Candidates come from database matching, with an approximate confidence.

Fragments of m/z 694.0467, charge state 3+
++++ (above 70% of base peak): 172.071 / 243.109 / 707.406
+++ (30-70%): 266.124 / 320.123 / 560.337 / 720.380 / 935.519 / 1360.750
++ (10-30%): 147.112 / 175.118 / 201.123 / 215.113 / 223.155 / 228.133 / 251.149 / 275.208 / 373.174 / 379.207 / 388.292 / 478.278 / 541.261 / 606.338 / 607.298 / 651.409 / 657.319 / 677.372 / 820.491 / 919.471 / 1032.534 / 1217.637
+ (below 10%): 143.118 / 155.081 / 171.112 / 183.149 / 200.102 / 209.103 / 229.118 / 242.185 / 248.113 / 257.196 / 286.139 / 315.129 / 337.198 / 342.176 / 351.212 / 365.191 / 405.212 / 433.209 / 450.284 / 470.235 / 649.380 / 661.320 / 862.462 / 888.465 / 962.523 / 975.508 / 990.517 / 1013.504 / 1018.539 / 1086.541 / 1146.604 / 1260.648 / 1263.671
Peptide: (+43.01)-AGAVGAHLPASGLDIFGDLKK
Est. probability: 99%
Molecular formula: C93H150N26O28 | Monoisotopic mass: 2079.1113 Da | Mass error: +3.4 ppm | Cleavages seen: 16 of 20 | Measured neutral mass: 2079.118 Da | Residues the ladder does not order: A1-G2, G5-A6, P9-A10, G17-D18
Fragment ions: y(1) +K at 147.112, y(2) +K at 275.208, y(3) +L at 388.292, y(5) +GD at 560.337, y(6) +F at 707.406, y(7) +I at 820.491, y(8) +D at 935.519, y(13) at 1360.750, b(2) +(+43.01)-AG at 172.071, b(3) +A at 243.109, b(4) +V at 342.176, b(6) +GA at 470.235, b(7) +H at 607.298, b(8) +L at 720.380, b(10) +PA at 888.465, b(11) +S at 975.508, b(12) +G at 1032.534, b(14) +LD at 1260.648, y(2)-H2O at 257.196, a(3) at 215.113, AV-CO internal at 143.118, AV internal at 171.112, LD-CO internal at 201.123, AH internal at 209.103, HL-CO internal at 223.155, GAV internal at 228.133, LD internal at 229.118, LK internal at 242.185, HL internal at 251.149, GAH internal at 266.124, GLD internal at 286.139, FGD internal at 320.123, VGAH internal at 365.191, SGLD internal at 373.174, GAHL internal at 379.207, DIFG internal at 433.209, PASGLD internal at 541.261

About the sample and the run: The sample was taken from Homo sapiens. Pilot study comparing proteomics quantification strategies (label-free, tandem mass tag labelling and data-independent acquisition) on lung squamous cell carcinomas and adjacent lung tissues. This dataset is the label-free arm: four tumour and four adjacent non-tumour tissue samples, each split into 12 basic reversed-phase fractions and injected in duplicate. Digested with trypsin. The fragments were produced by HCD.